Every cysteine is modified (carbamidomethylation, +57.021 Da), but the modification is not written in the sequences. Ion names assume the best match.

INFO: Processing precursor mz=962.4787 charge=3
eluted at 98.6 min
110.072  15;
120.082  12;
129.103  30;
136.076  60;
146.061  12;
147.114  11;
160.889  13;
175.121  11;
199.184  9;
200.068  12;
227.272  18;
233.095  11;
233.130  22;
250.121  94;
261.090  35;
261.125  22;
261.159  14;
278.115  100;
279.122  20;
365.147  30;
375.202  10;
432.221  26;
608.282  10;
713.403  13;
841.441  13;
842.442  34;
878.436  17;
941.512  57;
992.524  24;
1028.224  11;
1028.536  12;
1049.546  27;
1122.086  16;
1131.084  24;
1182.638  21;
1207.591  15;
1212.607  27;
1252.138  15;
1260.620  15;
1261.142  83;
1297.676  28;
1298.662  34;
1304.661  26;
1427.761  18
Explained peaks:
129.103 → y1-18
136.076 → imm. Y
147.114 → y1
233.130 → internal PY-28
250.121 → a2
261.090 → b2-17
261.125 → internal PY
261.159 → y2
278.115 → b2
365.147 → b3
375.202 → y3
432.221 → y4
842.442 → y8-18
941.512 → y9-18
992.524 → y18^2
1049.546 → y19^2
1122.086 → y20-18^2
1131.084 → y20^2
1212.607 → y21^2
1252.138 → y22-18^2
1261.142 → y22^2
1298.662 → y12
1304.661 → y23^2
Top candidate: NYSPYYNTIDDLKDQ[Ammonia-loss]IVDLTVGNNK
Conf.: long shot

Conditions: The sample originates from Homo sapiens. Protein digestion was performed with trypsin. Fragmentation: HCD; instrument: Q Exactive.